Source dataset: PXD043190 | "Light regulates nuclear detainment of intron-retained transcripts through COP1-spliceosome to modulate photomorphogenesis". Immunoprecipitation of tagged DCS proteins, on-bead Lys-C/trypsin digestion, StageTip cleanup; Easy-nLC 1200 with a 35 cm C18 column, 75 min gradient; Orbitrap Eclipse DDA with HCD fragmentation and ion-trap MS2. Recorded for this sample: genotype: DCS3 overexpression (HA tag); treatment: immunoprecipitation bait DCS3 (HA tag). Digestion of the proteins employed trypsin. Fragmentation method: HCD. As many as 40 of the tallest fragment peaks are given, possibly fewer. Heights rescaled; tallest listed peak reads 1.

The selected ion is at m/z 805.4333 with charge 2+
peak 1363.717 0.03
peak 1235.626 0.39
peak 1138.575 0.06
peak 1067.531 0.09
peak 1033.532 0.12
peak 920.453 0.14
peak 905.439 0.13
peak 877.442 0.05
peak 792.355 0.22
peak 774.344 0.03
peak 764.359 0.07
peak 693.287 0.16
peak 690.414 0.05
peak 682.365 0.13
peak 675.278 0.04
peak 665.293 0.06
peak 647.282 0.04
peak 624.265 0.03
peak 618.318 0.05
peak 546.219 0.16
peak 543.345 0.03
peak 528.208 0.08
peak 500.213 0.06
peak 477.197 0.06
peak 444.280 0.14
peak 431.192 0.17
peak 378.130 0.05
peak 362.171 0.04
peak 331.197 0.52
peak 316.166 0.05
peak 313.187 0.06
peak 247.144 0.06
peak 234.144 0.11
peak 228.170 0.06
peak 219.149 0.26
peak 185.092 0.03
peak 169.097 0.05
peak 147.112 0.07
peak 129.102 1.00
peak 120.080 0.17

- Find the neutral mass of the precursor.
  1608.852 Da, from (m/z − 1.00728) × 2.

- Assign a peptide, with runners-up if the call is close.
  FVKPAFDDFVLPSK (99%)

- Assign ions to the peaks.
  147.112 = y1; 234.144 = y2; 331.197 = y3; 444.280 = y4; 543.345 = y5; 690.414 = y6; 1138.575 = y10; 1235.626 = y11; 618.318 = y11(2+); 1363.717 = y12; 682.365 = y12(2+); 247.144 = b2; 920.453 = b8; 129.102 = y1-18; 313.187 = y3-18; 219.149 = a2; 169.097 = internal PA; 185.092 = internal PS; 228.170 = internal VK; 316.166 = internal PAF; 362.171 = internal DFV; 378.130 = internal FDD; 431.192 = internal PAFD; 477.197 = internal DDFV; 546.219 = internal PAFDD; 693.287 = internal PAFDDF; 120.080 = Imm-F

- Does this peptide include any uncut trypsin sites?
  None.